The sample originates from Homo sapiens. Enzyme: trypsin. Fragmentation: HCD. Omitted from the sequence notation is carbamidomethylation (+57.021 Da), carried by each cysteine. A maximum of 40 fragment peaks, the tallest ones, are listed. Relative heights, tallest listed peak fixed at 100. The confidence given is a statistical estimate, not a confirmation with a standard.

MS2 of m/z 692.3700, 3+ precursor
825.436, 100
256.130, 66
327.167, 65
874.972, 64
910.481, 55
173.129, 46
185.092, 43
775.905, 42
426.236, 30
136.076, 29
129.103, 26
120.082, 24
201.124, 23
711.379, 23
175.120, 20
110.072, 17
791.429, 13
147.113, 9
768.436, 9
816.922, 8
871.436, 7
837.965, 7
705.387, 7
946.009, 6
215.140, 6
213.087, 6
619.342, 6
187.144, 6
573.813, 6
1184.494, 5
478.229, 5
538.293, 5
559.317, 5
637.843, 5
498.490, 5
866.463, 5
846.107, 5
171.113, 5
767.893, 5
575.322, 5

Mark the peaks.
- 175.120: y1 +R
- 478.229: y4 +STD
- 791.429: y7 +SLL
- 573.813: y10++ +RAQ
- 637.843: y11++ +Q
- 711.379: y12++ +F
- 775.905: y13++ +E
- 825.436: y14++ +V
- 874.972: y15++ +V
- 910.481: y16++ +A
- 946.009: y17++ +A
- 185.092: b2 +[Acetyl]-AA
- 256.130: b3 +A
- 327.167: b4 +A
- 426.236: b5 +V
- 816.922: y14-NH3++
- 866.463: y15-NH3++
- 171.113: AV internal
- 173.129: SL-CO internal
- 201.124: SL internal
- 120.082: immonium F

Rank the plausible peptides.
* [Acetyl]-AAAAVVEFQRAQSLLSTDR (confidence 0.99)

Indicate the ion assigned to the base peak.
m/z 825.436 is y14++: the last 14 residues (VEFQRAQSLLSTDR), charge 2+.

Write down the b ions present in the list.
b2, b3, b4 and b5.

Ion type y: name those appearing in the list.
y1, y4, y7, y10, y11, y12, y13, y14, y15, y16 and y17.

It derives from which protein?
26S proteasome non-ATPase regulatory subunit 11 (PSMD11, O00231), residues 2 to 20.